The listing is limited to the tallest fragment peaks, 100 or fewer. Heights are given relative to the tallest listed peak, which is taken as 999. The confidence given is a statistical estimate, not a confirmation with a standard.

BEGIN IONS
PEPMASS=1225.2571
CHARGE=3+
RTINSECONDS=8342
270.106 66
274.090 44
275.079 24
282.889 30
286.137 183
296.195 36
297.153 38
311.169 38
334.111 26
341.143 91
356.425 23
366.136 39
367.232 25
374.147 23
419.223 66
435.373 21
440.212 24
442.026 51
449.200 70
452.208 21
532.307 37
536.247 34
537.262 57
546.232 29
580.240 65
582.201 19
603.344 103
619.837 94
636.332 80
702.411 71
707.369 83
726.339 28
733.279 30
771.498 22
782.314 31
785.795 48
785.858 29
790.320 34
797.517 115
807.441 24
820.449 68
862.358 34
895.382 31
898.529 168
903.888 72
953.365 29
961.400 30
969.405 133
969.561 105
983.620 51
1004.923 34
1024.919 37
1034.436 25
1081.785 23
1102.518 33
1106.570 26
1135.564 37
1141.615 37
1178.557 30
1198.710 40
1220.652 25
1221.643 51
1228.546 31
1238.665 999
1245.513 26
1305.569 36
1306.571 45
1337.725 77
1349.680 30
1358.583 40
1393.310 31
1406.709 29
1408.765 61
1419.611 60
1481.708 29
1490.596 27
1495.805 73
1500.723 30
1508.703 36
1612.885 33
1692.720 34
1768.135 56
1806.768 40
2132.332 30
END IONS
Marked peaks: 1238.67 y13 | 286.14 b3 | 898.53 y9 | 969.41 b17 2+ | 969.56 y10 | 603.34 y6 | 619.84 y13 2+ | 341.14 PGDA internal | 1337.73 y14 | 1495.81 y16 | 903.89 b16 2+ | 702.41 y7 | 449.20 b4 | 419.22 y4 | 270.11 PGD internal | 580.24 b5 | 1408.77 y15 | 1419.61 b13 | 537.26 PGDAPV internal | 1221.64 y13-NH3 | 1306.57 b12 M+1 | 1806.77 b16 | 532.31 y5 | 1024.92 b19-NH3 2+ | 1141.62 y12 | 1305.57 b12 | 296.20 PVV internal | 1004.92 b18 2+ | 790.32 b14 2+ | 1692.72 b15 | 895.38 b16-NH3 2+ | 367.23 APVV internal | 1220.65 y13-H2O | 275.08 NC[Carbamidomethyl] internal | 374.15 VNC[Carbamidomethyl] internal
Likeliest peptide: DVAYMGNDKPDVNC[Carbamidomethyl]LNMAGLSAVPGDAPVVAINASK
Confidence: 0.99
Formula: C156H253N43O53S3
Precursor mass error: -2.5 ppm
Share of listed intensity explained: 64%
Backbone bonds with an ion: 21 of 35
Protein: N-acylneuraminate cytidylyltransferase (CMAS, A0A671VEP5)
Residues: 368-403
Measured neutral mass: 3672.749 Da
Order not shown by the fragments: D1-A3, G6-V12, G19-L20, G25-D26, P28-V29, N33-K36

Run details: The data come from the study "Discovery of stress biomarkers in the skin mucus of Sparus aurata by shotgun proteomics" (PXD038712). The sample analysed here came from Sparus aurata. The sample: material: skin mucus; treatment: hypoxia. Peptides were generated by digestion with trypsin. Mass spectrometer used: Q Exactive.